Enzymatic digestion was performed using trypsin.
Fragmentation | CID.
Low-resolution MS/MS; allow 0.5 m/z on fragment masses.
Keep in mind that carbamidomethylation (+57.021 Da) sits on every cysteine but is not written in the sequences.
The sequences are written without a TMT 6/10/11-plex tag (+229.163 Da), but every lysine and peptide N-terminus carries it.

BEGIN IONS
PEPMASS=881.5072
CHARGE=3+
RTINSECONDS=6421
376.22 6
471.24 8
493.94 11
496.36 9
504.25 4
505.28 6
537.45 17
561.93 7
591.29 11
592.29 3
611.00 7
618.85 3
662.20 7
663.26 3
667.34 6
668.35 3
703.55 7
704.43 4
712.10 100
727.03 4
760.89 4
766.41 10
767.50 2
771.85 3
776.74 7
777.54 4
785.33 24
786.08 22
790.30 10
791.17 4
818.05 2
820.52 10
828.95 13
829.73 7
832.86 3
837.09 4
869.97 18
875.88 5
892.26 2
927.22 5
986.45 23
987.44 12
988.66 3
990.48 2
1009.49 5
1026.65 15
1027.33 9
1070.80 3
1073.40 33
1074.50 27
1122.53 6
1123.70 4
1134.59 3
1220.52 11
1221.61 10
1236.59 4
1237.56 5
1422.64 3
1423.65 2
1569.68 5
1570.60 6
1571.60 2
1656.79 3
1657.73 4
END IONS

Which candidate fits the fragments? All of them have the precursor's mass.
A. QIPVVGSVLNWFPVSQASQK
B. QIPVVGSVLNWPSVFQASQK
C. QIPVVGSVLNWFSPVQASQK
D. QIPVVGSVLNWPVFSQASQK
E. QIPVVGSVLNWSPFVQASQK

C, sequence QIPVVGSVLNWFSPVQASQK. b and y ions that find a matching peak: 20 for A, 19 for B, 23 for C, 19 for D and 17 for E.

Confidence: almost certain
Ion assignments: 376.22 y1, 504.25 y2, 591.29 y3, 662.20 y4, 790.30 y5, 986.45 y7, 493.94 y7(2+), 1073.40 y8, 537.45 y8(2+), 1220.52 y9, 760.89 y11(2+), 471.24 b2, 667.34 b4, 766.41 b5, 1009.49 b8, 1122.53 b9, 1236.59 b10, 618.85 b10(2+), 1422.64 b11, 712.10 b11(2+), 1569.68 b12, 785.33 b12(2+), 1656.79 b13, 828.95 b13(2+), 1026.65 b17(2+), 592.29 y3+i, 663.26 y4+i, 668.35 b4+i, 767.50 b5+i, 791.17 y5+i, 987.44 y7+i, 1074.50 y8+i, 1123.70 b9+i, 1221.61 y9+i, 1423.65 b11+i, 1570.60 b12+i